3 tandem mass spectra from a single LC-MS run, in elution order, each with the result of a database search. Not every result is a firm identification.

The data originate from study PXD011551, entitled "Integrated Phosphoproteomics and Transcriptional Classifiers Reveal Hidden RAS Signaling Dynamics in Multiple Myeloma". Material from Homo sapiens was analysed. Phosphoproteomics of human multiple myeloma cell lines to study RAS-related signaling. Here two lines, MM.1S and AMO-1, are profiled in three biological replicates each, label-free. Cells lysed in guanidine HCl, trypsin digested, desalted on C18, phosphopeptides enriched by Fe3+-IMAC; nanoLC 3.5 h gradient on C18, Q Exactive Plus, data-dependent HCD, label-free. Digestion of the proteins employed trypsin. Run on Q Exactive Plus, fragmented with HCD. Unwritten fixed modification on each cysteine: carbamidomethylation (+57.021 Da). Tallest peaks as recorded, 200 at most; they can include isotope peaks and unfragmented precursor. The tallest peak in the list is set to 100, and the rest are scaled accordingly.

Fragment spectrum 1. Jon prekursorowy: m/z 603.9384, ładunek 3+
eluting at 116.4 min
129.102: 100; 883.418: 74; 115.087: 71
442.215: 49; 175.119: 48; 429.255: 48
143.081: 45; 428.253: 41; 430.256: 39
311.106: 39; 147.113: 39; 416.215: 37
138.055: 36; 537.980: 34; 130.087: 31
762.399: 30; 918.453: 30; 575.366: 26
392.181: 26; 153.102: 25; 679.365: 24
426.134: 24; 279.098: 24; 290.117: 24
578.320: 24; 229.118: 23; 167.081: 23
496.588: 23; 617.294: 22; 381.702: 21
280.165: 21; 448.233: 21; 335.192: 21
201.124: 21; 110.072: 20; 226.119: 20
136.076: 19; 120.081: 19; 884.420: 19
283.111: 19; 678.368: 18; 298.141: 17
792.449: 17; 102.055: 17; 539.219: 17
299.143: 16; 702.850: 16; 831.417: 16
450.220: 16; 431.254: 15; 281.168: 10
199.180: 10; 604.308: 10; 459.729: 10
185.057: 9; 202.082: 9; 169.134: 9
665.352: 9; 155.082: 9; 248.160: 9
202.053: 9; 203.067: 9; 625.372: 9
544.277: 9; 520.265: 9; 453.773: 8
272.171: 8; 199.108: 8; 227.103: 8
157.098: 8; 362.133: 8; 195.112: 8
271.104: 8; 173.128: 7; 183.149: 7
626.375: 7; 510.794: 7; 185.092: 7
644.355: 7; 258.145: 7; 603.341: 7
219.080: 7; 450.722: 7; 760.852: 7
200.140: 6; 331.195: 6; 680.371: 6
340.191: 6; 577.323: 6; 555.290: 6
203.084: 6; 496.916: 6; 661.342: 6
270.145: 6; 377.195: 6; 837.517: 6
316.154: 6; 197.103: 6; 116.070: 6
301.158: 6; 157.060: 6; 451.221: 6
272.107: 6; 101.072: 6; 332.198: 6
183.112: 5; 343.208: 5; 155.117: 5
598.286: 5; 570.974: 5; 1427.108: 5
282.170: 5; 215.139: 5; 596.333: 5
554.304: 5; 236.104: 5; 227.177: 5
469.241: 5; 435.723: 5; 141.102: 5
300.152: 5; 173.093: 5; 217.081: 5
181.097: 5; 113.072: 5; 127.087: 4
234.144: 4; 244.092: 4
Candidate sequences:
1. AAM(ox)YDIISS(ph)PSKDSTK | fairly confident
Chemical formula: C73H121N18O31PS
Intensity explained: 34%
Bonds covered: 9 of 15
Fragment ions: 115.087 [a2], 116.070 [y2-17^2+], 129.102 [y1-18], 130.087 [y1-17], 136.076 [Imm-Y], 143.081 [b2], 147.113 [y1], 226.119 [b3-64], 248.160 [y2], 290.117 [b3], 335.192 [y3], 381.702 [y7^2+], 392.181 [int YDI], 416.215 [y8-98^2+], 426.134 [int M(ox)YD], 450.220 [y4], 451.221 [y4 iso1], 459.729 [y9-98^2+], 539.219 [int M(ox)YDI], 578.320 [y5], 617.294 [b6-64], 665.352 [y6], 760.852 [y13^2+], 762.399 [y7], 831.417 [y8-98], 918.453 [y9-98]

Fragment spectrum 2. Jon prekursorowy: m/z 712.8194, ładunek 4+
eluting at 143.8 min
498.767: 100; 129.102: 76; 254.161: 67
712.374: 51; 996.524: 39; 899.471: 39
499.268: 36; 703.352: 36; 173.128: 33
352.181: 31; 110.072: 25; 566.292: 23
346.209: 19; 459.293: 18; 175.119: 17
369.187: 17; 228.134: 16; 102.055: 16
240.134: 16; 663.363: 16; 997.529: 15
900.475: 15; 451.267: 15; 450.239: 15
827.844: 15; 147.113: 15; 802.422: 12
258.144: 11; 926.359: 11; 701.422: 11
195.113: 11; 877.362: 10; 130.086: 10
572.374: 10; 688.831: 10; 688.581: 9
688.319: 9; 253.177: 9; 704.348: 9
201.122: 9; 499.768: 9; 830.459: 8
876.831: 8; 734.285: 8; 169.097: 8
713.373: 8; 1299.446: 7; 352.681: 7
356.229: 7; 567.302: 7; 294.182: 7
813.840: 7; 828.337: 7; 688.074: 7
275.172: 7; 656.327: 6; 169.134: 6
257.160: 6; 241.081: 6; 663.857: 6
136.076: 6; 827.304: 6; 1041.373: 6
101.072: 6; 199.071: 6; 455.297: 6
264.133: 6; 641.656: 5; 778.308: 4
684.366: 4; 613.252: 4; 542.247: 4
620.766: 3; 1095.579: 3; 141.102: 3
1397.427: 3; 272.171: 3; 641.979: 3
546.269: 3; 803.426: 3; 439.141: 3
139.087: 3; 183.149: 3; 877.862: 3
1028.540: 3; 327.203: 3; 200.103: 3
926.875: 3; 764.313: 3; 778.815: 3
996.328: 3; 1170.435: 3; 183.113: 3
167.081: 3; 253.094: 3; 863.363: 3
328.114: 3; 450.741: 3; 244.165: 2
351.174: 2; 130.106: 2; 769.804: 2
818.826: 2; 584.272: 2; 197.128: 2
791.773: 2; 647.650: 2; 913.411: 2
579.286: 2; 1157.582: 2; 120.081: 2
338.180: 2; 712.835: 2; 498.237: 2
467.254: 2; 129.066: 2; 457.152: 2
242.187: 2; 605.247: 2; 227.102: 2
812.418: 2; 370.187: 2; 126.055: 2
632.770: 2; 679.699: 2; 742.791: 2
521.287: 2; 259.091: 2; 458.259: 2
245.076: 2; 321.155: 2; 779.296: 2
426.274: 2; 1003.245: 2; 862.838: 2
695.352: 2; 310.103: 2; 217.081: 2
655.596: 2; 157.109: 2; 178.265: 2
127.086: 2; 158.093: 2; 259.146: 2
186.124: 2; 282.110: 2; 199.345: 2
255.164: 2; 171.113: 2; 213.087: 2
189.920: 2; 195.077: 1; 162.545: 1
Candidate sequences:
1. RASEISIAS(ph)QVSGM(ox)AESY(ph)TASSIAQK | doubtful
2. RASEISIAS(ph)QVSGM(ox)AES(ph)YTASSIAQK | doubtful
3. RASEISIAS(ph)QVSGM(ox)AESYTAS(ph)SIAQK | doubtful
4. RASEIS(ph)IASQVSGM(ox)AESY(ph)TASSIAQK | doubtful
Fragment ions (top candidate): 101.072 [Imm-Q], 102.055 [Imm-E], 129.102 [y1-18], 130.086 [y1-17], 130.106 [y1-18 iso1], 136.076 [Imm-Y], 147.113 [y1], 158.093 [b3^2+], 257.160 [y2-18], 258.144 [y2-17], 259.146 [y2-17 iso1], 275.172 [y2], 346.209 [y3], 459.293 [y4], 498.237 [b9^2+], 688.319 [precursor-98^4+], 813.840 [y15^2+]

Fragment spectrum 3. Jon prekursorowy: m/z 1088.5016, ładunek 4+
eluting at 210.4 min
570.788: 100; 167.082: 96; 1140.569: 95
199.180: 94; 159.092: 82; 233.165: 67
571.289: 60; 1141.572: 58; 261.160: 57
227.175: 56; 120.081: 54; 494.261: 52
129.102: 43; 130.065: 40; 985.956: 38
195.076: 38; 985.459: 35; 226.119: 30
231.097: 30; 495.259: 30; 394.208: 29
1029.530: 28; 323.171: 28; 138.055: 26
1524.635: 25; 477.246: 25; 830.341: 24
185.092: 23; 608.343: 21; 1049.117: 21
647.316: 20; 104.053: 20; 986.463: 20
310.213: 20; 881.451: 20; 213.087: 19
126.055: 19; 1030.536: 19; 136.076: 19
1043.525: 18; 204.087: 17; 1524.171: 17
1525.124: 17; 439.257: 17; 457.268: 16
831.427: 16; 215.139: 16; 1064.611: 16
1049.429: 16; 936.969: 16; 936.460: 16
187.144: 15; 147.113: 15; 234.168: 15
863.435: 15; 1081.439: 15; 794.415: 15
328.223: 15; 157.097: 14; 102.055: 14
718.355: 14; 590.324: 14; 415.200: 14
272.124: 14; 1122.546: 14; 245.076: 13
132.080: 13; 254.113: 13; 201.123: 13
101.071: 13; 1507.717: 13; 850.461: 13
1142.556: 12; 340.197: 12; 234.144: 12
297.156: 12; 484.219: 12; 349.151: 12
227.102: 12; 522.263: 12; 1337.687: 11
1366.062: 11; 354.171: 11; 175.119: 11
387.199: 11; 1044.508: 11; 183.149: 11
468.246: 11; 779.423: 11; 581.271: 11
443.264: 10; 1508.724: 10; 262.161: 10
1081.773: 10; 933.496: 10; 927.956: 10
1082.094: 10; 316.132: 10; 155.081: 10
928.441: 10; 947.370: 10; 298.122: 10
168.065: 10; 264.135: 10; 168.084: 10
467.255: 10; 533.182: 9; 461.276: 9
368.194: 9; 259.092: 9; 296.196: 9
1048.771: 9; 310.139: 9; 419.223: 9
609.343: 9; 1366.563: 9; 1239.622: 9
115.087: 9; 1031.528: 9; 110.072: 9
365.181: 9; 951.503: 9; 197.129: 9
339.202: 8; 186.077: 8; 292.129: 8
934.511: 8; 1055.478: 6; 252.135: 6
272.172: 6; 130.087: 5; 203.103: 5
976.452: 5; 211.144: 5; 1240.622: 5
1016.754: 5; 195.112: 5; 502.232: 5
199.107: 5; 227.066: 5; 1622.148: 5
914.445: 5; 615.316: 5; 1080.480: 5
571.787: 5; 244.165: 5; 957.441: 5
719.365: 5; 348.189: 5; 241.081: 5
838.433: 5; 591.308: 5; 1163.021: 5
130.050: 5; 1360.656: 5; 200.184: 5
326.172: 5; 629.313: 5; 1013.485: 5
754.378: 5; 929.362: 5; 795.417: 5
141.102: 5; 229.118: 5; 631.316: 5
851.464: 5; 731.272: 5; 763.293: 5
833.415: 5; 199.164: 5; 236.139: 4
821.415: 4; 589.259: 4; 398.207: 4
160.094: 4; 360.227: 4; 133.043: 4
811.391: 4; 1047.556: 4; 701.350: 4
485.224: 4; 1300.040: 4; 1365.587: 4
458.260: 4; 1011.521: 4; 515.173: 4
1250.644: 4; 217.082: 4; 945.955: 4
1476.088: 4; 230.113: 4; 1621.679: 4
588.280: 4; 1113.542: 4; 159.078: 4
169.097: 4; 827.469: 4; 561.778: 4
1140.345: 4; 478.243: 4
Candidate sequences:
1. LITEPPQATLWS(ph)PSMVCGMTTPPTS(ph)PGNVPPDLSHPYSK | tentative
2. LITEPPQATLWSPS(ph)MVCGMTTPPTS(ph)PGNVPPDLSHPYSK | doubtful
3. LITEPPQATLWS(ph)PSMVCGMTTPPT(ph)SPGNVPPDLSHPYSK | doubtful
4. LITEPPQATLWSPSMVCGMTT(ph)PPTS(ph)PGNVPPDLSHPYSK | doubtful
Fragment ions (top candidate): 101.071 [Imm-Q], 102.055 [Imm-E], 104.053 [Imm-M], 110.072 [Imm-H], 129.102 [y1-18], 130.087 [y1-17], 133.043 [Imm-C(cam)], 136.076 [Imm-Y], 147.113 [y1], 159.092 [Imm-W], 160.094 [Imm-W iso1], 199.107 [y3^2+], 199.180 [a2], 200.184 [a2 iso1], 227.175 [b2], 234.144 [y2], 297.156 [int PQA], 298.122 [int PSM-18], 310.139 [int PPD], 310.213 [b3-18], 316.132 [int PSM], 323.171 [int PPQ], 326.172 [int PDL], 328.223 [b3], 368.194 [int PGNV], 394.208 [int PPQA], 415.200 [int PSMV], 439.257 [b4-18], 457.268 [b4], 494.261 [y4], 495.259 [int PPQAT], 522.263 [y9^2+], 561.778 [y10-18^2+], 570.788 [y10^2+], 571.289 [y10^2+ iso1], 571.787 [y10^2+ iso2], 608.343 [int PPQATL], 609.343 [int PPQATL iso1], 631.316 [y5], 647.316 [int PPDLSH], 718.355 [y6], 719.365 [y6 iso1], 754.378 [y14^2+], 779.423 [b7], 831.427 [y7], 850.461 [b8], 851.464 [b8 iso1], 928.441 [y8-18], 933.496 [b9-18], 936.460 [y18-98^2+], 936.969 [y18-98^2+ iso1], 951.503 [b9], 976.452 [y18-18^2+], 985.459 [y18^2+], 985.956 [y18^2+ iso1], 986.463 [y18^2+ iso2], 1043.525 [y9], 1047.556 [b10-17], 1064.611 [b10], 1122.546 [y10-18], 1140.569 [y10], 1141.572 [y10 iso1], 1239.622 [y11], 1240.622 [y11 iso1]